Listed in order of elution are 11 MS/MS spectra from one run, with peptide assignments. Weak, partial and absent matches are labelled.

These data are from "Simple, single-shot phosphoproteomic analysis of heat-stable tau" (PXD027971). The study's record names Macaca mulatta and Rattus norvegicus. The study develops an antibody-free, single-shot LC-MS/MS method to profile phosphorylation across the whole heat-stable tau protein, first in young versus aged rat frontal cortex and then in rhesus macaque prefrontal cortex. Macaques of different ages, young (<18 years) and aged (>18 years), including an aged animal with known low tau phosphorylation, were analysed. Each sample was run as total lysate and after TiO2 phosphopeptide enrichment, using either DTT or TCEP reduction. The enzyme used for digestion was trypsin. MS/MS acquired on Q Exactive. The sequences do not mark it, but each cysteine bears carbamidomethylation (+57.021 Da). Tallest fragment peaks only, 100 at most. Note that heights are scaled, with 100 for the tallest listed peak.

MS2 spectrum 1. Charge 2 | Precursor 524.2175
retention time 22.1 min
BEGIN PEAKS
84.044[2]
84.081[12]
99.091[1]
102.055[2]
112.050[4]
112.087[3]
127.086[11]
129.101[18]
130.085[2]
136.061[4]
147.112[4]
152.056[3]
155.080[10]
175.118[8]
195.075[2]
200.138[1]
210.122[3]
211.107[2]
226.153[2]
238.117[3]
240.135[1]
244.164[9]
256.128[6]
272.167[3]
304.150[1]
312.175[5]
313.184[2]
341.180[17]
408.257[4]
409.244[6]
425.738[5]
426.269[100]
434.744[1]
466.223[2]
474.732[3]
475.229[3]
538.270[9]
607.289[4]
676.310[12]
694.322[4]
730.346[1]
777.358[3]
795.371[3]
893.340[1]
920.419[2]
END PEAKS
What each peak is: 84.044 is imm. E-H2O, 102.055 is imm. E, 112.087 is imm. R-NH3, 127.086 is a2, 155.080 is b2, 175.118 is y1, 238.117 is b3-H2O, 256.128 is b3, 304.150 is y5-H3PO4++, 312.175 is y2, 475.229 is precursor-H3PO4++, 538.270 is y4, 607.289 is y5-H3PO4, 694.322 is y6-H3PO4, 795.371 is y7-H3PO4, 893.340 is y7
Top candidate: GPTSS(+79.97)PEHR (prob. 98%)
Error: +2.1 ppm
Bonds covered: 5 of 8
Observed mass: 1046.420 Da

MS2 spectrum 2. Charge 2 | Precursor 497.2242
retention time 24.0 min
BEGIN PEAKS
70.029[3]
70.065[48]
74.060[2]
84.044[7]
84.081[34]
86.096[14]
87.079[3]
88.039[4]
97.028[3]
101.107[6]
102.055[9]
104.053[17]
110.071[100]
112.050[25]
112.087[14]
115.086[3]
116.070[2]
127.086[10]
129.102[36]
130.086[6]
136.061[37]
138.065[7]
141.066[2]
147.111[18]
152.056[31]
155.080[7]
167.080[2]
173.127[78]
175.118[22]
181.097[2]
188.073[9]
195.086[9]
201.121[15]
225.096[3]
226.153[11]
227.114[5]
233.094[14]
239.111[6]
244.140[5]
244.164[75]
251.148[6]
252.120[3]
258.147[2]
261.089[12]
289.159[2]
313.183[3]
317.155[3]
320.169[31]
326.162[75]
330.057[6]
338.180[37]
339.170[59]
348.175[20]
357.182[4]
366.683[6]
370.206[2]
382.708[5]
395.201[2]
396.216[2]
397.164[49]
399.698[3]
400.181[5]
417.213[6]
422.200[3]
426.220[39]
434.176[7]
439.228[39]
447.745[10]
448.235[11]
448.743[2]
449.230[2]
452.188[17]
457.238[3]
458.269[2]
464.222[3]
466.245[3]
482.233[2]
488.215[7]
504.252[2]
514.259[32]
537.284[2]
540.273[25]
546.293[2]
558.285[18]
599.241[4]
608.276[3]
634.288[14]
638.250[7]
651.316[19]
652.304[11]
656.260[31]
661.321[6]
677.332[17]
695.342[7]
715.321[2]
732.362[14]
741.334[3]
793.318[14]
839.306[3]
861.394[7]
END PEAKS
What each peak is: 70.065 is imm. P, 74.060 is imm. T, 84.081 is imm. K-NH3, 86.096 is imm. L/I, 101.107 is imm. K, 110.071 is imm. H, 129.102 is y1-H2O, 130.086 is y1-NH3, 147.111 is y1, 173.127 is a2, 195.086 is int HG, 201.121 is b2, 226.153 is y2-H2O, 244.164 is y2, 251.148 is int LH, 313.183 is y3-H3PO4, 320.169 is b3-H2O, 338.180 is b3, 348.175 is y7-H3PO4++, 395.201 is b4, 397.164 is y7++, 448.235 is precursor-H3PO4++, 464.222 is b5-H2O, 482.233 is b5, 488.215 is precursor-H2O++, 558.285 is y6-H3PO4, 599.241 is y5, 638.250 is y6-H2O, 652.304 is b7-H3PO4, 656.260 is y6, 695.342 is y7-H3PO4, 793.318 is y7
Top candidate: SLHGSTS(+79.97)PK (prob. 85%) / SLHGST(+79.97)SPK (prob. 10%)
Localization is not certain.
Error: +1.0 ppm
Bonds covered: 6 of 8
From protein: Potassium voltage-gated channel subfamily B member 1 (Kcnb1, P15387)
Observed mass: 992.434 Da

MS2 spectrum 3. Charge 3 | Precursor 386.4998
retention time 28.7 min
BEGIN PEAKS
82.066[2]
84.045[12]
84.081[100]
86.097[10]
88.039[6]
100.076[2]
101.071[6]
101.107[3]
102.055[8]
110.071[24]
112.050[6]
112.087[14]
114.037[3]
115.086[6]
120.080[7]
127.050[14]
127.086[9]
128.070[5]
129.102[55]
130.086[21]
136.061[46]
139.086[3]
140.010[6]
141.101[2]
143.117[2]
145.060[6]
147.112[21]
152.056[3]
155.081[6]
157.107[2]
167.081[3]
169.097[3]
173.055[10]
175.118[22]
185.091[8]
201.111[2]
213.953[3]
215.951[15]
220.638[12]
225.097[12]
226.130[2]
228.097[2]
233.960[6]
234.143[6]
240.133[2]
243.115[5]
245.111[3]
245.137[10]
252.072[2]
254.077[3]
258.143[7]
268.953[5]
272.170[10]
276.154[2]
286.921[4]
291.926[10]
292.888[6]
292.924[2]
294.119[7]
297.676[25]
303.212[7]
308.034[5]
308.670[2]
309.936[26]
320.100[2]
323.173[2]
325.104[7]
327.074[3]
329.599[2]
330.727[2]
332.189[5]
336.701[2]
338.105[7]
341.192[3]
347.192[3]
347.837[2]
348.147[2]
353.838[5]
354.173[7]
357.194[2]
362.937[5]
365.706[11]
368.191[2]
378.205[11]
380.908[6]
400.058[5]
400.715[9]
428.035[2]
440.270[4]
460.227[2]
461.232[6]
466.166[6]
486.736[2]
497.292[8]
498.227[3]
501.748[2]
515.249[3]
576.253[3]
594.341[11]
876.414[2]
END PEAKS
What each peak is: 84.081 is imm. K-NH3, 88.039 is imm. D, 101.107 is imm. K, 110.071 is imm. H, 112.087 is imm. R-NH3, 145.060 is a2, 157.107 is y1-H2O, 173.055 is b2, 175.118 is y1, 220.638 is y3++, 297.676 is y5++, 303.212 is y2, 332.189 is y6-H3PO4++, 353.838 is precursor-H3PO4+++, 400.715 is y7-H3PO4++, 440.270 is y3, 466.166 is b5-H3PO4, 497.292 is y4, 501.748 is y9-H3PO4++, 594.341 is y5
Top candidate: GDSHS(+79.97)PGHKR (prob. 95%) / GDS(+79.97)HSPGHKR (prob. 5%)
Localization is not certain.
Error: +0.1 ppm
Bonds covered: 6 of 9
Observed mass: 1156.478 Da

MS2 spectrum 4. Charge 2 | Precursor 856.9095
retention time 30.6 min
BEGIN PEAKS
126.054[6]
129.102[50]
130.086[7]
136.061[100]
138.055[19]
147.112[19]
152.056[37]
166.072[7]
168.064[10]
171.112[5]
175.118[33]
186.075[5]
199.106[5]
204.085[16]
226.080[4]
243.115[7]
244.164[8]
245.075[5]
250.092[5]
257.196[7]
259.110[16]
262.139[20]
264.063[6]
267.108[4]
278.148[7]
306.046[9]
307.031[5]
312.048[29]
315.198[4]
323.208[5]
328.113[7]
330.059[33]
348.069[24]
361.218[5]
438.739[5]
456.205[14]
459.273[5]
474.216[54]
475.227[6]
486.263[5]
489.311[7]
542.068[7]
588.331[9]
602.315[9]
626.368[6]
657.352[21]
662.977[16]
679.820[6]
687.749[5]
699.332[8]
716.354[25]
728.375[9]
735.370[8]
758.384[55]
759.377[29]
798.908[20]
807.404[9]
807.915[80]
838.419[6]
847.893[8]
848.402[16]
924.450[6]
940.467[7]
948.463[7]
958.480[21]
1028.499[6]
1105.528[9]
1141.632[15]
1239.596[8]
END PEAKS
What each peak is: 129.102 is y1-H2O, 130.086 is y1-NH3, 147.112 is y1, 257.196 is b2, 262.139 is y2, 328.113 is int PDD, 456.205 is y4-H2O, 474.216 is y4, 588.331 is b5, 602.315 is y5, 657.352 is b6-H3PO4, 679.820 is y13-H3PO4++, 807.915 is precursor-H3PO4++, 847.893 is precursor-H2O++, 848.402 is precursor-NH3++, 940.467 is y9-H2O, 958.480 is y9, 1141.632 is b11-H3PO4, 1239.596 is b11
Top candidate: KKTTES(+79.97)PSATKPDDK (prob. 95%)
Error: +0.9 ppm
Bonds covered: 7 of 14
From protein: Microtubule-associated protein 6 (Map6, Q63560)
Observed mass: 1711.804 Da

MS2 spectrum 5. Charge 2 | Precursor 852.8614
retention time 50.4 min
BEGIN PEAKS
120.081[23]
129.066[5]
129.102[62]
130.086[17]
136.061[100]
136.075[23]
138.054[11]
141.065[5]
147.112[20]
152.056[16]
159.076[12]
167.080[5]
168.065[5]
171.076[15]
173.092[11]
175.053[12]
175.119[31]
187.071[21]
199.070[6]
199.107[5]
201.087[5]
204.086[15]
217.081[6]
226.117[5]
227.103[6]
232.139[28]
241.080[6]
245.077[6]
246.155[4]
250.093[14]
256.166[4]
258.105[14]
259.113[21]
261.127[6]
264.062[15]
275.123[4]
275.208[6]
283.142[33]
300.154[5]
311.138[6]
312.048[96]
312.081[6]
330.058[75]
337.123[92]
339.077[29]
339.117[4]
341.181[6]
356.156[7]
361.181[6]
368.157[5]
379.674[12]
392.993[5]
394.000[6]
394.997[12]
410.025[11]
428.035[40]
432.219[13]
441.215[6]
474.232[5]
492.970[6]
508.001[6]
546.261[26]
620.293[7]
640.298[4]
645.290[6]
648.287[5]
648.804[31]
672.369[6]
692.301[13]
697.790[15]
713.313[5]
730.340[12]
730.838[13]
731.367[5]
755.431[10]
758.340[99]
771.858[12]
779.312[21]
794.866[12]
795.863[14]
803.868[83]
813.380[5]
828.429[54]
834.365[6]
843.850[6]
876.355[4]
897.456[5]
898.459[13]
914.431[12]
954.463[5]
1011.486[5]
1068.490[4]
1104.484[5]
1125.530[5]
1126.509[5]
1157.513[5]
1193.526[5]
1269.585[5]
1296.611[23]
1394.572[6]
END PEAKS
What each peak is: 120.081 is imm. F, 136.075 is imm. Y, 175.119 is y1, 232.139 is y2, 258.105 is int AEG, 283.142 is a2, 311.138 is b2, 361.181 is y3, 368.157 is b3, 432.219 is y4, 546.261 is y5, 620.293 is y15-H3PO4++, 648.804 is y16-H3PO4++, 697.790 is y16++, 730.340 is y17-H3PO4++, 730.838 is y17-H3PO4++ M+1, 803.868 is precursor-H3PO4++, 828.429 is y8, 843.850 is precursor-H2O++, 876.355 is b11-H3PO4, 897.456 is y9-H3PO4, 954.463 is y10-H3PO4, 1011.486 is y11-H3PO4, 1125.530 is y13-H3PO4, 1394.572 is y16
Top candidate: FYGGGGGGGS(+79.97)PGKNAEGR (prob. 99%)
Error: +1.7 ppm
Bonds covered: 8 of 17
From protein: Brain-enriched guanylate kinase-associated protein (Begain, O88881)
Observed mass: 1703.708 Da

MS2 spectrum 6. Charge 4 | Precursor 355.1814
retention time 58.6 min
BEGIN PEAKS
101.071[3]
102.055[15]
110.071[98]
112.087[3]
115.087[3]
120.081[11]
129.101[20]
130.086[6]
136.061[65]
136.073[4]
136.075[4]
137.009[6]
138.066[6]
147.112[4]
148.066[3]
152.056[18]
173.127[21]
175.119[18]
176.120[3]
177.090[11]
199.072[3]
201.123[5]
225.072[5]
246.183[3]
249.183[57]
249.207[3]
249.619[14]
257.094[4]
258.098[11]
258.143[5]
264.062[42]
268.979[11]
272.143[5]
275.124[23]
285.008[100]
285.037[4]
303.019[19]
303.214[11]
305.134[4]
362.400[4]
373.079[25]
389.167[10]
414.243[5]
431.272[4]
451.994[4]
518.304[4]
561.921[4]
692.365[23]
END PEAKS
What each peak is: 101.071 is imm. Q, 110.071 is imm. H, 112.087 is imm. R-NH3, 138.066 is b2++, 175.119 is y1, 275.124 is b2, 303.214 is y2, 305.134 is b6-H2O++, 389.167 is b4, 414.243 is y3-NH3, 431.272 is y3, 518.304 is y4, 692.365 is y6
Top candidate: HHGGHTVSSSQKR (prob. 99%)
Error: -0.4 ppm
Bonds covered: 7 of 12
From protein: Protein bassoon (Bsn, O88778)
Observed mass: 1416.696 Da

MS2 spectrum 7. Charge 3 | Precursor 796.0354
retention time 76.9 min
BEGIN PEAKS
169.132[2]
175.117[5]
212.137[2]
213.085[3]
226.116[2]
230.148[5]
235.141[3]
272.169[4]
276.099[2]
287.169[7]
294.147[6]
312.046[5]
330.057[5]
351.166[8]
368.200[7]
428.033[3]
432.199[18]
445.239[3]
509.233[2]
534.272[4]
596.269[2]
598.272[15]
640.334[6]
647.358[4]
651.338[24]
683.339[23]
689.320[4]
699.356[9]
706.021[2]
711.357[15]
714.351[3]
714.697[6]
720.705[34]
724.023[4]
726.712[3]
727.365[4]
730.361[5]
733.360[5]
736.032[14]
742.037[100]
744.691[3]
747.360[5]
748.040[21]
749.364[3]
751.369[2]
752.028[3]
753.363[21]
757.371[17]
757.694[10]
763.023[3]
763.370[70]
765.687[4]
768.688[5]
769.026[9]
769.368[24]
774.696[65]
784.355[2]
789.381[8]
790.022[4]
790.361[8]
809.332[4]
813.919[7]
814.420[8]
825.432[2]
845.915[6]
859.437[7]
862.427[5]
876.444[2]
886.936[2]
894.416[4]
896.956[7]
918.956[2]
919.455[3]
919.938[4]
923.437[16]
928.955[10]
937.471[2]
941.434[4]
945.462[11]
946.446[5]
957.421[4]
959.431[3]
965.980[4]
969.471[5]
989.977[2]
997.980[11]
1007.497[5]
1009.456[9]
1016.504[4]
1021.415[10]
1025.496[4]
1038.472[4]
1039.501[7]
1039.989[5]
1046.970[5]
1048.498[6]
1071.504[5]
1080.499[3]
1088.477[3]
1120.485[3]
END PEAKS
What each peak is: 230.148 is y2-CH4SO, 276.099 is b2, 287.169 is y3-CH4SO, 294.147 is y2, 351.166 is y3, 368.200 is b3-CH4SO, 432.199 is b3, 445.239 is y5-CH4SO, 509.233 is y5, 596.269 is y6, 598.272 is b5-H3PO4, 640.334 is b11-H3PO4++, 651.338 is y13-CH4SO++, 683.339 is y13++, 689.320 is b11++, 711.357 is b6-H3PO4, 763.370 is precursor-H3PO4+++, 774.696 is precursor-CH4SO+++, 789.381 is y15++, 790.022 is precursor-H2O+++, 790.361 is precursor-NH3+++, 809.332 is b6, 813.919 is y16-CH4SO++, 814.420 is y16-CH4SO++ M+1, 845.915 is y16++, 918.956 is b17-H3PO4++, 919.455 is b17-H3PO4++ M+1, 923.437 is b8-H3PO4, 928.955 is y18-H3PO4++, 945.462 is y10-CH4SO, 959.431 is b17-NH3++, 969.471 is b18-H3PO4++, 997.980 is b19-H3PO4++, 1009.456 is y10, 1021.415 is b8, 1038.472 is b19-NH3++, 1046.970 is b19++, 1071.504 is b20-H3PO4++, 1120.485 is b20++
Top candidate: M(+15.99)QRPS(+79.97)LPDLSRPNTTSGTGM(+15.99)K (prob. 99%)
Error: +1.1 ppm
Bonds covered: 11 of 20
Observed mass: 2385.084 Da

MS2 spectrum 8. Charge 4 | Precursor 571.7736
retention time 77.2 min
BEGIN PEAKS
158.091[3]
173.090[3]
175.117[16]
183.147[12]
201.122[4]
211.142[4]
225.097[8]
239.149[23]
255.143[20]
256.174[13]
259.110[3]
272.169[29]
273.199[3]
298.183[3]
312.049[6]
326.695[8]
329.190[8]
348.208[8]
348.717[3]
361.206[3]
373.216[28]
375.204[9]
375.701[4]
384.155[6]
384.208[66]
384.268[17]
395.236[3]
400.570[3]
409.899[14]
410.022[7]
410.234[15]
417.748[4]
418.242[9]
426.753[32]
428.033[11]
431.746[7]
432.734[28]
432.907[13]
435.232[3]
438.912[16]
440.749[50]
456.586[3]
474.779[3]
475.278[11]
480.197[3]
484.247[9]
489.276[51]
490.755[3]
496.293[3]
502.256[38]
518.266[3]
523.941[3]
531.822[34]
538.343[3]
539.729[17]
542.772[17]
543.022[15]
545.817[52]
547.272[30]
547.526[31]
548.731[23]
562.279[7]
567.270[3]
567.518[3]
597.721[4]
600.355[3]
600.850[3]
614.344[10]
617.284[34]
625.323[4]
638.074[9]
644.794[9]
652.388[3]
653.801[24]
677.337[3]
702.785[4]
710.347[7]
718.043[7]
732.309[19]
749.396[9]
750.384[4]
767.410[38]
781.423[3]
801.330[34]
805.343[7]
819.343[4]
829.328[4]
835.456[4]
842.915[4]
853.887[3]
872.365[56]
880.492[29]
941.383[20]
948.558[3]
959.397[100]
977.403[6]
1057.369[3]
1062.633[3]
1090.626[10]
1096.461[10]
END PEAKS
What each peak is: 158.091 is y1-NH3, 175.117 is y1, 183.147 is int LP-CO, 211.142 is int LP, 225.097 is int HS, 239.149 is b2-NH3, 255.143 is y2-NH3, 256.174 is b2, 272.169 is y2, 298.183 is b6++, 326.695 is b7++, 373.216 is y3, 375.204 is b8-H2O++, 384.208 is b8++, 384.268 is b3, 409.899 is b12+++, 410.234 is b12+++ M+1, 431.746 is b9-H2O++, 435.232 is int PLHS, 438.912 is b13+++, 440.749 is b9++, 480.197 is y9-H3PO4++, 484.247 is y4-H2O, 489.276 is b10++, 502.256 is y4, 538.343 is b5, 545.817 is b11++, 547.272 is precursor-H3PO4++++, 547.526 is precursor-H3PO4++++ M+1, 548.731 is y10-H3PO4++, 567.270 is precursor-H2O++++, 567.518 is precursor-H2O++++ M+1, 597.721 is y10++, 614.344 is b12++, 617.284 is y5, 652.388 is b7, 653.801 is y12-H3PO4++, 702.785 is y12++, 732.309 is y6, 749.396 is b8-H2O, 750.384 is b8-NH3, 767.410 is b8, 801.330 is y7-H3PO4, 842.915 is b17-H3PO4++, 872.365 is y8-H3PO4, 880.492 is b9, 959.397 is y9-H3PO4, 1057.369 is y9, 1062.633 is a11, 1090.626 is b11, 1096.461 is y10-H3PO4
Top candidate: VRKPGGGDLPLHSAS(+79.97)DDETPR (prob. 90%) / VRKPGGGDLPLHS(+79.97)ASDDETPR (prob. 10%)
Localization is not certain.
Error: +0.4 ppm
Bonds covered: 17 of 20
Observed mass: 2283.065 Da

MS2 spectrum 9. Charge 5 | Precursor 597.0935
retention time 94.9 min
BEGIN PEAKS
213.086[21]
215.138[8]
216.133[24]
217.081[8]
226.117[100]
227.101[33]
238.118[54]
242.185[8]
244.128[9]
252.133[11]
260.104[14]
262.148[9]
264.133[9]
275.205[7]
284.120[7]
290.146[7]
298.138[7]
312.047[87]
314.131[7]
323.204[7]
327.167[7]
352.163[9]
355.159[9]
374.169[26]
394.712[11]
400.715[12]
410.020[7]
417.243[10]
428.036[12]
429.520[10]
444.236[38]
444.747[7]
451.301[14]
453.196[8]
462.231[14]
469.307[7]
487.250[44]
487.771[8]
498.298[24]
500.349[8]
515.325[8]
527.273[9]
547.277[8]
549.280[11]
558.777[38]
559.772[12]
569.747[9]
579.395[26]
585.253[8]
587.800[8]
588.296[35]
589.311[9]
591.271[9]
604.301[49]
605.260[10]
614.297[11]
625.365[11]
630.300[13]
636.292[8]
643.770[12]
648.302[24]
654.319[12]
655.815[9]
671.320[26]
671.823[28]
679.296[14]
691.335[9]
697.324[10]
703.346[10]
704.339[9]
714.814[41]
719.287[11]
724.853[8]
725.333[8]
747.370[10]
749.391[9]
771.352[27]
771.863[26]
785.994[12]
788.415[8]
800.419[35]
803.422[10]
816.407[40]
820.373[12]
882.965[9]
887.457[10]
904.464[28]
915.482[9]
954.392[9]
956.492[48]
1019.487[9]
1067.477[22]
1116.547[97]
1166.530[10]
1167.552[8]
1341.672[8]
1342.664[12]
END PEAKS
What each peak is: 238.118 is b4++, 244.128 is y4++, 260.104 is b2, 284.120 is int PGE, 314.131 is int PDT, 327.167 is int TPQ, 429.520 is b11+++, 453.196 is b12+++, 487.250 is y4, 558.777 is y10++, 588.296 is y5, 614.297 is y11-NH3++, 643.770 is b11++, 671.320 is y12++, 671.823 is y12++ M+1, 679.296 is b12++, 714.814 is b13++, 771.352 is b14++, 803.422 is y7, 887.457 is y8-NH3, 904.464 is y8, 1019.487 is y9, 1116.547 is y10, 1341.672 is y12
Top candidate: MQSKPGEDFEHAALVPQPDTSKTPQDK (prob. 99%)
Error: +2.5 ppm
Bonds covered: 13 of 26
From protein: Microtubule-associated protein 2 (Map2, P15146)
Observed mass: 2980.431 Da

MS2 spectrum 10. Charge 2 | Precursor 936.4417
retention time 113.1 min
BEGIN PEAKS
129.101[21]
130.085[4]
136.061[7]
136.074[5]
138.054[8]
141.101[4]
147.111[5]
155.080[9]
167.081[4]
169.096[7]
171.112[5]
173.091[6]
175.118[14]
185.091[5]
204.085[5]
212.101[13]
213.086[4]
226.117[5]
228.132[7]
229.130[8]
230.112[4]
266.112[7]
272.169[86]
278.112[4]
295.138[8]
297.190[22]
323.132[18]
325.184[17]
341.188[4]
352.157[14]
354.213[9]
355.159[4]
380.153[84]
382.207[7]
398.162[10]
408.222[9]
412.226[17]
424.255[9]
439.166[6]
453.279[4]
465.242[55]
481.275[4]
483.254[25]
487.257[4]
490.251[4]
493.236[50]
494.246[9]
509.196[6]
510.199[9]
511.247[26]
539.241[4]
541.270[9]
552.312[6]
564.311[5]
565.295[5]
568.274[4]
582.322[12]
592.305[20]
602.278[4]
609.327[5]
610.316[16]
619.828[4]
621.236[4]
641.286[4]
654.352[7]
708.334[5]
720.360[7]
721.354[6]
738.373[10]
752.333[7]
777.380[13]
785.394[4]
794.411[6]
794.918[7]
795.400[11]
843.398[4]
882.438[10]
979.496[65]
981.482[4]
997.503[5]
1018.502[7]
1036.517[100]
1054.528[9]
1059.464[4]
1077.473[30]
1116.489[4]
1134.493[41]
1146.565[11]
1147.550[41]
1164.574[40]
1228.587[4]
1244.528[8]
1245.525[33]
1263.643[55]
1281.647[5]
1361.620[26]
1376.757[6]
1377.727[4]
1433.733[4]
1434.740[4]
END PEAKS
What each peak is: 155.080 is int GP, 171.112 is int GI, 175.118 is y1, 212.101 is int GPG, 228.132 is int VQ, 266.112 is b3-H2O, 272.169 is y2, 323.132 is b4-H2O, 325.184 is int PGGI, 341.188 is y3-H3PO4, 380.153 is b5-H2O, 382.207 is int VQGP, 398.162 is b5, 412.226 is y4-H3PO4, 424.255 is int PGGIV, 439.166 is y3, 483.254 is a6, 490.251 is y9-H3PO4++, 493.236 is b6-H2O, 510.199 is y4, 511.247 is b6, 539.241 is y9++, 541.270 is y5-H3PO4, 552.312 is int PGGIVQ, 568.274 is int PPMLE, 582.322 is a7, 592.305 is b7-H2O, 610.316 is b7, 621.236 is y5-H2O, 654.352 is y6-H3PO4, 720.360 is b8-H2O, 738.373 is b8, 752.333 is y6, 777.380 is b9-H2O, 785.394 is y7-H3PO4, 794.411 is y16-H3PO4++, 794.918 is y16-H3PO4++ M+1, 795.400 is b9, 843.398 is y16++, 882.438 is y8-H3PO4, 979.496 is y9-H3PO4, 1036.517 is y10-H3PO4, 1059.464 is y9-H2O, 1077.473 is y9, 1116.489 is y10-H2O, 1134.493 is y10, 1164.574 is y11-H3PO4, 1245.525 is y11-NH3, 1263.643 is y12-H3PO4, 1361.620 is y12
Top candidate: EGPGGIVQGPPMLEAS(+79.97)PR (prob. 99%)
Error: +2.1 ppm
Bonds covered: 11 of 17
From protein: CDC42 effector protein (Rho GTPase binding) 4 (Predicted), isoform CRA_a (Cdc42ep4, A0A8I5Y758)
Observed mass: 1870.869 Da

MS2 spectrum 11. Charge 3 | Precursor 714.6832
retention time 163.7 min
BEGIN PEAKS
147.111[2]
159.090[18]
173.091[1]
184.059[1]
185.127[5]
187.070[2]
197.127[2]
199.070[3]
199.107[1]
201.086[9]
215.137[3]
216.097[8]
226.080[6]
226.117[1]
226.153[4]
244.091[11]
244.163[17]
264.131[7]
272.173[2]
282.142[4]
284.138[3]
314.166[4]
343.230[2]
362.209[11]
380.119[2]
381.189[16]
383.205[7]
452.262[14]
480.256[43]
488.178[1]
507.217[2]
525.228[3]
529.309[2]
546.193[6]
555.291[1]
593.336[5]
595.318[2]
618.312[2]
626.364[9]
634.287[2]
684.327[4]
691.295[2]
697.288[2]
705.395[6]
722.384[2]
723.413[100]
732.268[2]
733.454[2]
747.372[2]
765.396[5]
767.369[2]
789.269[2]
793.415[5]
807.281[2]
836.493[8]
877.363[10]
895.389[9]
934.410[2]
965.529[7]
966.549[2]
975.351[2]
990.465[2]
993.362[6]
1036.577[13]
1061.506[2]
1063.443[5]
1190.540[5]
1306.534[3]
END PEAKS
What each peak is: 147.111 is y1, 159.090 is imm. W, 173.091 is int AE-CO, 185.127 is int LA, 197.127 is int VP, 199.107 is int PT, 201.086 is int AE, 216.097 is a2, 226.080 is b2-H2O, 226.153 is y2-H2O, 244.091 is b2, 244.163 is y2, 284.138 is int PW, 314.166 is int LAE, 343.230 is y3, 362.209 is y6++, 380.119 is int PTT(+79.97), 381.189 is int PPW, 383.205 is int PWV, 480.256 is int PPWV, 525.228 is b5-H3PO4, 529.309 is y4, 555.291 is int PSWLA, 626.364 is y5, 684.327 is int PSWLAE, 723.413 is y6, 789.269 is b7-H2O, 807.281 is b7, 836.493 is y7, 895.389 is b8-H3PO4, 965.529 is y8, 975.351 is b8-H2O, 993.362 is b8, 1036.577 is y9, 1306.534 is b11
Top candidate: NEPTT(+79.97)PSWLAEIPPWVPK (prob. 75%) / NEPT(+79.97)TPSWLAEIPPWVPK (prob. 20%)
Localization is not certain.
Observed mass: 2141.028 Da